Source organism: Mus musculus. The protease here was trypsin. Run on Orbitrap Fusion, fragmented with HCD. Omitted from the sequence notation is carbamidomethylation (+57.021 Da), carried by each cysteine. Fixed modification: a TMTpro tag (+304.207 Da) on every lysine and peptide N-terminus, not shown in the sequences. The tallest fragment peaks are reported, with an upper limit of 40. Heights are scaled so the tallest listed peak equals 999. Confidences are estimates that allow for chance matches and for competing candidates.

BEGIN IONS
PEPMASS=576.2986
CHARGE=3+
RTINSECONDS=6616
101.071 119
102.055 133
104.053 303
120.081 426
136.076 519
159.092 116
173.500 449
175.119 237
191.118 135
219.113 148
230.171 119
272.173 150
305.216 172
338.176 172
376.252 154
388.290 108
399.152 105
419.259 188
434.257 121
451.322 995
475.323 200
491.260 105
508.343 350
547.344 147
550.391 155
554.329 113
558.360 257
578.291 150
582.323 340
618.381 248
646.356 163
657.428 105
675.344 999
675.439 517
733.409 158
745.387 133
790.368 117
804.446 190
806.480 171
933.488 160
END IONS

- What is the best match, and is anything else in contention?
  AVTVMMDPSSTQR
Probability correct: 99%

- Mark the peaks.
  * 101.07 = immonium Q
* 104.05 = immonium M
* 175.12 = y1+
* 305.22 = cleaved tag
* 338.18 = y6++
* 376.25 = b1+
* 475.32 = b2+
* 491.26 = y4+
* 558.36 = b3-H2O+
* 578.29 = y5+
* 657.43 = b4-H2O+
* 675.34 = y6+
* 675.44 = b4+
* 790.37 = y7+
* 806.48 = b5+

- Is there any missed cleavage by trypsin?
  No site was missed.

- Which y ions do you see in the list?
  y1, y4, y5, y6 and y7.

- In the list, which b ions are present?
  b1, b2, b4 and b5.